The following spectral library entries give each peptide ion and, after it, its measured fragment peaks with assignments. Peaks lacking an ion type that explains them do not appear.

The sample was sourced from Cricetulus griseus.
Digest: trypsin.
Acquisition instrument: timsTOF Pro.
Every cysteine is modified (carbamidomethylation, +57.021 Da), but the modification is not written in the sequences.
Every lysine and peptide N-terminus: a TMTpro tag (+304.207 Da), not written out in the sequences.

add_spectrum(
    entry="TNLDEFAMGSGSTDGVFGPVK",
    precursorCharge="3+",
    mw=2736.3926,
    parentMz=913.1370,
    ms2={
    120.082: (100, "immonium F"),
    1095.566: (80, "b_7+"),
    704.459: (74, "y_4+"),
    851.529: (61, "y_5+"),
    877.461: (46, "b_5+"),
    647.438: (46, "y_3+"),
    1024.533: (28, "b_6+"),
    748.414: (21, "b_4+"),
    289.112: (14, "int(GSGS)"),
    451.318: (14, "y_1+"),
    520.303: (10, "b_2+"),
    1007.615: (10, "y_7+"),
    550.386: (9, "y_2+"),
    633.389: (7, "b_3+"),
    1226.595: (7, "b_8+"),
    1427.693: (6, "b_11+")
}
)
Confidence in the match: firm, 99%

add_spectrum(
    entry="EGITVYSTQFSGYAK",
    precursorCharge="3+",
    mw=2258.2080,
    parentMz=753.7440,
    ms2={
    136.077: (100, "immonium Y"),
    804.476: (52, "b_5+"),
    705.409: (45, "b_4+"),
    829.471: (29, "y_5+"),
    742.441: (28, "y_4+"),
    687.398: (23, "b_4-H2O+"),
    604.362: (22, "b_3+"),
    522.357: (22, "y_2+"),
    967.542: (12, "b_6+"),
    976.544: (12, "y_6+"),
    451.320: (11, "y_1+"),
    786.465: (11, "b_5-H2O+"),
    685.417: (10, "y_3+"),
    1054.579: (8, "b_7+"),
    491.278: (6, "b_2+"),
    776.480: (5, "a_5+")
}
)
Confidence in the match: firm, 99%

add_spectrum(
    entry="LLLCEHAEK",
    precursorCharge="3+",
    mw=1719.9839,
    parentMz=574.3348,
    ms2={
    110.072: (100, "immonium H"),
    531.382: (47, "b_2+"),
    644.466: (34, "b_3+"),
    418.300: (28, "b_1+"),
    651.398: (15, "y_3+"),
    580.361: (10, "y_2+"),
    804.495: (10, "b_4+"),
    933.542: (9, "b_5+"),
    451.315: (9, "y_1+"),
    390.304: (7, "a_1+"),
    776.501: (7, "a_4+"),
    305.214: (7, "intact tag")
}
)
Confidence in the match: firm, 99%

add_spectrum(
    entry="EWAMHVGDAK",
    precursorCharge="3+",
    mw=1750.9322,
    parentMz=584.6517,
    ms2={
    110.072: (100, "immonium H"),
    691.370: (85, "b_3+"),
    822.414: (44, "b_4+"),
    159.092: (41, "immonium W"),
    620.336: (35, "b_2+"),
    434.257: (22, "b_1+"),
    694.402: (22, "y_4+"),
    663.378: (13, "a_3+"),
    637.382: (12, "y_3+"),
    592.342: (12, "a_2+"),
    794.418: (12, "a_4+"),
    522.353: (7, "y_2+"),
    793.475: (7, "y_5+"),
    305.215: (6, "intact tag")
}
)
Confidence in the match: firm, 99%

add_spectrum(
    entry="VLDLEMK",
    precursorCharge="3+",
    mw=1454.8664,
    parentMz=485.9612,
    ms2={
    632.391: (100, "b_3+"),
    404.283: (41, "b_1+"),
    451.320: (37, "y_1+"),
    517.368: (18, "b_2+"),
    582.359: (16, "y_2+"),
    376.289: (16, "a_1+"),
    305.216: (12, "intact tag"),
    745.477: (6, "b_4+"),
    717.482: (5, "a_4+"),
    711.401: (5, "y_3+"),
    102.056: (3, "immonium E"),
    874.519: (3, "b_5+"),
    693.387: (2, "y_3-H2O+"),
    489.370: (2, "a_2+")
}
)
Confidence in the match: firm, 99%